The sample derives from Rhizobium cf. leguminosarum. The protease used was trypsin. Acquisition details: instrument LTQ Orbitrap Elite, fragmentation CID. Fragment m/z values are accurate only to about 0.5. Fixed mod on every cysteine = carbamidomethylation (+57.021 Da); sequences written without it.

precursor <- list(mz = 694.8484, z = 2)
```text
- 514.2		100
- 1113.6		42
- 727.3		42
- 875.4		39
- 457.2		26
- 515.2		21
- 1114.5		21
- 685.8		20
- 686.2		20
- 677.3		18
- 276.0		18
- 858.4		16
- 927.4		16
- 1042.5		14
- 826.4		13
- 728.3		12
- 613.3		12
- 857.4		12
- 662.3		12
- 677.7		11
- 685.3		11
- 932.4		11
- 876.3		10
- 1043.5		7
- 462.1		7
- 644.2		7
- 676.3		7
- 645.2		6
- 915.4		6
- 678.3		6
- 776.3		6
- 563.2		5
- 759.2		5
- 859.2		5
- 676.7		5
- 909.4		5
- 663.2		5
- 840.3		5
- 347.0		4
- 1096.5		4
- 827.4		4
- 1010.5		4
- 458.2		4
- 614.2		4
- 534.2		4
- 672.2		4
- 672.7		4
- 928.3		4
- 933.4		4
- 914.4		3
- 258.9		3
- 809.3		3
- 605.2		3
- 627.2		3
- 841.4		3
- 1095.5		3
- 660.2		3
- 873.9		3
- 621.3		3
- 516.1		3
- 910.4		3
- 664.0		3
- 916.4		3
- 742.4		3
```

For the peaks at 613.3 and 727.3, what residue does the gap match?
A difference of 114.0 is observed; it matches asparagine (N), residue mass 114.0.

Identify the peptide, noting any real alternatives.
FQADTVNVGPGQR (0.99)

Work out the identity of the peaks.
b2	276.0
b3	347.0
y4	457.2
y4 isotope	458.2
b4	462.1
y5	514.2
y5 isotope	515.2
b5	563.2
y6	613.3
y6 isotope	614.2
y12^2	621.3
b6-H2O	644.2
b6	662.3
b6 isotope	663.2
p-H2O^2	685.8
y7	727.3
y7 isotope	728.3
b7-NH3	759.2
b7	776.3
y8-NH3	809.3
y8	826.4
y8 isotope	827.4
b8-H2O	857.4
b8-NH3	858.4
b8-NH3 isotope	859.2
b8	875.4
b8 isotope	876.3
y9-H2O	909.4
b9-H2O	914.4
b9-NH3	915.4
b9-NH3 isotope	916.4
y9	927.4
y9 isotope	928.3
b9	932.4
b9 isotope	933.4
y10	1042.5
y10 isotope	1043.5
y11-H2O	1095.5
y11-NH3	1096.5
y11	1113.6
y11 isotope	1114.5

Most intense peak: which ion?
You are looking at y5 at m/z 514.2, which corresponds to the last 5 residues (GPGQR), charge 1+.